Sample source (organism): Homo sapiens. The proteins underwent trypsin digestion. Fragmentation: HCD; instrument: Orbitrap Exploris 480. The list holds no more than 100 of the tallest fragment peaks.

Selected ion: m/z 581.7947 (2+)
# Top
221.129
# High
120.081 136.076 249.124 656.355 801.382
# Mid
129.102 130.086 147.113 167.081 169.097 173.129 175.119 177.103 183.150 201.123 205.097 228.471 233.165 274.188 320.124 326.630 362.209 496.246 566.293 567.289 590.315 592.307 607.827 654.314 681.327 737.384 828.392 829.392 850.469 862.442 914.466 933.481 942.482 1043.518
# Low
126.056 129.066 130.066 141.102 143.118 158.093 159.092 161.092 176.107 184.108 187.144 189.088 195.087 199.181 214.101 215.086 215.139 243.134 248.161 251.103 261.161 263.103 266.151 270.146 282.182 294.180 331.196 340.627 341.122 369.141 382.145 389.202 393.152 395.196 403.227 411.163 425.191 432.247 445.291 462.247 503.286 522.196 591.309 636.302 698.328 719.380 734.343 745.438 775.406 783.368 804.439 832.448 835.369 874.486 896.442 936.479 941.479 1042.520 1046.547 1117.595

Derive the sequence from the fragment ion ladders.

Converting the precursor at m/z 581.7947 (2+) to neutral mass gives 1161.575 Da.

y ladder, read from the C-terminal end, beginning with water plus a proton (19.018):
y1 147.113: +128.095 = K
y2 248.161: +101.048 = T
y3 395.196: +147.035 = M(+15.99)
y4 496.246: +101.050 = T
y6 654.314: +158.068 = possibly A + S, or G + T (order not shown)
y7 801.382: +147.068 = F
y8 914.466: +113.084 = L/I
Difference between MH+ and the last y ion: 248.12 = possibly F + T (order not shown)

b ions: N-terminus first, starting mass one proton (1.007):
b2 249.124: +248.117 = possibly F + T (order not shown)
b3 362.209: +113.085 = L/I

Sequence with mass gaps: <248.117>LF<158.068>TM(ox)TK. Read L as L or I.

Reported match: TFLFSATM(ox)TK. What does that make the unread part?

248.117: TF, 248.116 by calculation
158.068: SA, 158.069 by calculation
Whole peptide: calculated 1161.574 Da, measured 1161.575.

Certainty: confident
Peaks accounted for: 147.113 = y1 +K, 248.161 = y2 +T, 395.196 = y3 +M(ox), 496.246 = y4 +T, 654.314 = y6 +SA, 801.382 = y7 +F, 914.466 = y8 +L, 249.124 = b2 +TF, 362.209 = b3 +L, 129.102 = y1-H2O, 130.086 = y1-NH3, 331.196 = y3-CH4SO, 432.247 = y4-CH4SO, 503.286 = y5-CH4SO, 590.315 = y6-CH4SO, 636.302 = y6-H2O, 737.384 = y7-CH4SO, 783.368 = y7-H2O, 850.469 = y8-CH4SO, 1043.518 = y9-H2O, 221.129 = a2, 233.165 = internal FL-CO, 261.161 = internal FL, 120.081 = imm. F
Probably co-isolated: QMEDGHTLFDYEVR, 3+, precursor 580.60. Ions: 175.119 = y1, 274.188 = y2, 403.227 = y3, 566.293 = y4, 828.392 = y6, 941.479 = y7, 1042.520 = y8